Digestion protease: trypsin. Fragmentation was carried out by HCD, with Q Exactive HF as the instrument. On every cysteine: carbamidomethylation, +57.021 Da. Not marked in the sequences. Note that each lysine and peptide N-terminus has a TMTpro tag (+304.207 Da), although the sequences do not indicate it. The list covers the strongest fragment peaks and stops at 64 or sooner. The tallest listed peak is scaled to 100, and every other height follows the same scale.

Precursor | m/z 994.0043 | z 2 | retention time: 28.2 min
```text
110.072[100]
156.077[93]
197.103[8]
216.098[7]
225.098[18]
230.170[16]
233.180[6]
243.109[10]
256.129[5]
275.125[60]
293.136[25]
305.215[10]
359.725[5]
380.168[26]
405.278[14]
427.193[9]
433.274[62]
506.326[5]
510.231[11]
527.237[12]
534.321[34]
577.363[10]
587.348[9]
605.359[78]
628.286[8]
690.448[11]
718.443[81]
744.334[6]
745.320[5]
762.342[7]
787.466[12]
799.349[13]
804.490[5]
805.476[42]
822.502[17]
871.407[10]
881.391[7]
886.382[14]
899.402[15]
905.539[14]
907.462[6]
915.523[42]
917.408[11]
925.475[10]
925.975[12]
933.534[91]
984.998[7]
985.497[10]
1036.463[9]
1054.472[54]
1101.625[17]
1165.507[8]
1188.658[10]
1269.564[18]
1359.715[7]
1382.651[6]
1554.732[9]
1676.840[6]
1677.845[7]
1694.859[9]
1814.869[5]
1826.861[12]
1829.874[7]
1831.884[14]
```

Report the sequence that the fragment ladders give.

The precursor ion at m/z 994.0043 carries charge 2+, so its neutral mass is 1985.994 Da.

y series, read from the C-terminus, beginning at water plus a proton (19.018):
y1 156.077: +137.059 = H
y2 293.136: +137.059 = H
y3 380.168: +87.032 = S
y4 527.237: +147.069 = F
y5 628.286: +101.049 = T
y7 799.349: +171.063 = a gap (could be G + N, in either order)
y8 886.382: +87.033 = S
y10 1054.472: +168.090 = a gap (could be A + P, in either order)
y12 1269.564: +215.092 = a gap (could be N + T, or Q + S, in either order)
y13 1382.651: +113.087 = L/I
y15 1554.732: +172.081 = a gap (could be A + T, in either order)
How far from the last y ion to MH+? 432.27 = Q with the terminal +304.21

b series, read from the N-terminus, starting from a proton (1.007):
b1 433.274: +432.267 = Q with the terminal +304.21
b2 534.321: +101.047 = T
b3 605.359: +71.038 = A
b4 718.443: +113.084 = L/I
b5 805.476: +87.033 = S
b6 933.534: +128.058 = Q
b8 1101.625: +168.091 = a gap (could be A + P, in either order)
b9 1188.658: +87.033 = S
b11 1359.715: +171.057 = a gap (could be G + N, in either order)
b(n) 1694.859: +335.144 = an open gap
From the last b ion to the whole peptide (MH+ - H2O): 274.13 = tentatively H + H

These steps get as far as QTALSQ[gap 168.091]S[gap 171.057]TFSHH, leaving the gaps open. L stands for leucine or isoleucine, which have the same mass.

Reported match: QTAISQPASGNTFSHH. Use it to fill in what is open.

168.091: PA, 168.090 by calculation
171.057: GN, 171.064 by calculation
Its calculated mass is 1985.988 Da, and the precursor gives 1985.994.

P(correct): 99%
Marked peaks:
H immonium 110.072
y1 156.077
int SH-CO 197.103
int SQ 216.098
int SH 225.098
int PAS 256.129
y2-H2O 275.125
y2 293.136
cleaved tag 305.215
y3 380.168
a1 405.278
int PASGN 427.193
b1 433.274
a2 506.326
y4 527.237
b2 534.321
a3 577.363
b3-H2O 587.348
b3 605.359
y5 628.286
a4 690.448
b4 718.443
b5-H2O 787.466
y7 799.349
b5 805.476
y8 886.382
a6 905.539
b15-H2O++ 907.462
b6-H2O 915.523
b6 933.534
p-H2O++ 984.998
p-NH3++ 985.497
y10-H2O 1036.463
y10 1054.472
b8 1101.625
y11-NH3 1165.507
b9 1188.658
y12 1269.564
b11 1359.715
y13 1382.651
y15 1554.732
b14-NH3 1677.845
b14 1694.859